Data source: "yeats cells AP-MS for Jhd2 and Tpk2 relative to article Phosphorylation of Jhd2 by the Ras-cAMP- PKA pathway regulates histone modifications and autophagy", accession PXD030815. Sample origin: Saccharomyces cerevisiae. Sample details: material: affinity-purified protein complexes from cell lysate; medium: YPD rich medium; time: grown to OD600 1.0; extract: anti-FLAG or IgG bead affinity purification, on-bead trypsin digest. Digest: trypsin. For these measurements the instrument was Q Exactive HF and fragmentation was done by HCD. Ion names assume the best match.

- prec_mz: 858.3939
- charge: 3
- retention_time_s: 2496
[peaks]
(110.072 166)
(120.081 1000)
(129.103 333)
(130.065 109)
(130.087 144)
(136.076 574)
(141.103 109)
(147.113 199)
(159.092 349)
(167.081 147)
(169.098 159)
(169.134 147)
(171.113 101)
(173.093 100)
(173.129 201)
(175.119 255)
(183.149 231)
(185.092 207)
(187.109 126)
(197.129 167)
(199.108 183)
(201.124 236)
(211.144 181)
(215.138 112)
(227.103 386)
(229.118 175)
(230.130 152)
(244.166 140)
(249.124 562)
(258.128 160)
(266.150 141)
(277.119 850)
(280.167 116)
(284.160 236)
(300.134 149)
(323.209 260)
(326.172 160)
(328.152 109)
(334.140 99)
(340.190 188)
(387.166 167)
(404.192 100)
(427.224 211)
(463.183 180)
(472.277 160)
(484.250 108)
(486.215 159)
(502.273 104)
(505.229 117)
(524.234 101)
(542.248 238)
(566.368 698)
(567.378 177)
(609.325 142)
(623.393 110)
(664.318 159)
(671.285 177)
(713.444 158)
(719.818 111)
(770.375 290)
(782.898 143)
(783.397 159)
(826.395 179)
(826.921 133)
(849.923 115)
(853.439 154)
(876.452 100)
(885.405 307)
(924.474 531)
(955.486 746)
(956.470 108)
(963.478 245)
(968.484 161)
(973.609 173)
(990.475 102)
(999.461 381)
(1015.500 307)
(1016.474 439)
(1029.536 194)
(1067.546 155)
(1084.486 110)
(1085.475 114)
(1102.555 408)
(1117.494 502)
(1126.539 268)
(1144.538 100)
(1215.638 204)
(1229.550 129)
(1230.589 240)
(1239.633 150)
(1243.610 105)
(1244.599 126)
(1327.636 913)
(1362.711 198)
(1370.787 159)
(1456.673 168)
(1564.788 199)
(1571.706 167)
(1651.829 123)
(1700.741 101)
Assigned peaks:
175.12 y1 +R
770.38 y6
885.41 y7 +D
1230.59 y10 +ITM
1327.64 y11 +P
664.32 y11²⁺
1571.71 y13 +DE
1700.74 y14 +E
999.46 y17²⁺ +PSI
277.12 b2 +FE
505.23 b4 +ID
1117.49 b10
1456.67 b13 +EPI
249.12 a2
542.25 int PSIED
671.29 int PSIEDE
110.07 imm(H)
120.08 imm(F)
Sequences that fit: {"FEIDAPSIEDEPITMDSEELHR": "99%"}
Modified residues: none
Calculated mass: 2572.1639 Da
Precursor error: -1.6 ppm
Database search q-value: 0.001
Protein: Leucine--tRNA ligase, cytoplasmic (CDC60, P26637)
Observed mass: 2572.160 Da
Peptide ends: one end was not made by the enzyme